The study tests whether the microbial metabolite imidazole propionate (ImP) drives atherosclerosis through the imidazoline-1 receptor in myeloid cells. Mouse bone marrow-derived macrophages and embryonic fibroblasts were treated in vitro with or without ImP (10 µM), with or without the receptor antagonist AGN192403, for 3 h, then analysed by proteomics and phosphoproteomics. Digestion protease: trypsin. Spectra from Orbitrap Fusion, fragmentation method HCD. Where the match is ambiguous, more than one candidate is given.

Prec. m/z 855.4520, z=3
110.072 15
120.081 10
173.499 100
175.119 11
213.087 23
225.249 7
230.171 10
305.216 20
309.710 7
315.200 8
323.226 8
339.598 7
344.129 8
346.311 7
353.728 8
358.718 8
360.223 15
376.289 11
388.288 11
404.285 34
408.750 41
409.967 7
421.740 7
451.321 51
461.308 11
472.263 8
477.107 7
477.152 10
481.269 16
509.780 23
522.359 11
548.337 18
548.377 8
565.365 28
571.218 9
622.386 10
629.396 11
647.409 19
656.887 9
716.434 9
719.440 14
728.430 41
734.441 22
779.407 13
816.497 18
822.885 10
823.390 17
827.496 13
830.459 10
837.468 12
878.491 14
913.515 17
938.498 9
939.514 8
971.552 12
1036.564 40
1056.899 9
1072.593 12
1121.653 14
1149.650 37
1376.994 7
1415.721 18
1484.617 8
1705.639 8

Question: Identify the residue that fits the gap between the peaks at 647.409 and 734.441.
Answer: Gap: 87.032 | Match: serine (S) | Residue mass: 87.032

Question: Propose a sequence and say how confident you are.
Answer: [TMTpro]-GVSVSSGTGLPDMTGSVYNK[TMTpro]
Assignment confidence: fairly confident

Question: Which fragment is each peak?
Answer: 451.321 (y1); 565.365 (y2); 728.430 (y3); 827.496 (y4); 971.552 (y6); 1072.593 (y7); 1415.721 (y10); 461.308 (b2); 548.337 (b3); 647.409 (b4); 734.441 (b5); 878.491 (b7); 1036.564 (b9); 1149.650 (b10); 629.396 (b4-H2O); 716.434 (b5-H2O); 1121.653 (a10); 344.129 (internal-PDM); 305.216 (whole tag)

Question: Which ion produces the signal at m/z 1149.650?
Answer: Ion: b10. m/z: 1149.650. Corresponds to the first 10 residues (GVSVSSGTGL), charge 1+.

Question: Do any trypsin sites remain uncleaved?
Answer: Zero.

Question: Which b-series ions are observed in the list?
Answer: b2, b3, b4, b5, b7, b9 and b10.

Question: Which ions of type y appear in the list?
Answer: y1, y2, y3, y4, y6, y7 and y10.